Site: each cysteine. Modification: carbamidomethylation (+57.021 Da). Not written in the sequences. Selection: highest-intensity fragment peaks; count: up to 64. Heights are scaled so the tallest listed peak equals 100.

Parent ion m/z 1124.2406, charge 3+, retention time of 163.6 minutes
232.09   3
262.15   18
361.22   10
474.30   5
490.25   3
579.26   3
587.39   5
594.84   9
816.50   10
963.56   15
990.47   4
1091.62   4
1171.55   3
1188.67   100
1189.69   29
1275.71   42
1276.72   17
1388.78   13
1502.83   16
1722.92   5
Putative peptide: SGSISSTELQQALSQMGYNLSPQFTQLLVSR
Confidence in the match: 0.90
Not ruled out: none
Modifications: none
Formula: C145H236N40O50S
Calculated mass: 3369.6875 Da
Matched intensity: 84%
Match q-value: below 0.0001
Source protein: Peflin (Pef1, Q8BFY6)
Location: 189-219
Neutral mass: 3369.700 Da
Residues whose order the peaks leave open: S1-S3, I4-Q10, Q11-M16, G17-Y18, T25-Q26, S30-R31
Explained peaks:
232.09   3 (b3)
262.15   18 (y2)
361.22   10 (y3)
474.30   5 (y4)
490.25   3 (?)
579.26   3 (?)
587.39   5 (y5)
594.84   9 (y10^2+)
816.50   10 (y7)
963.56   15 (y8)
990.47   4 (b10)
1091.62   4 (y9)
1171.55   3 (b12-18)
1188.67   100 (y10)
1189.69   29 (?)
1275.71   42 (y11)
1276.72   17 (?)
1388.78   13 (y12)
1502.83   16 (y13)
1722.92   5 (y15)

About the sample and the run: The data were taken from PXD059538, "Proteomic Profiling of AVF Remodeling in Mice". Origin (species): Mus musculus. Recorded for this sample: material: inferior vena cava tissue; time: postoperative day 7. The proteins underwent trypsin digestion. Source instrument: Q Exactive HF.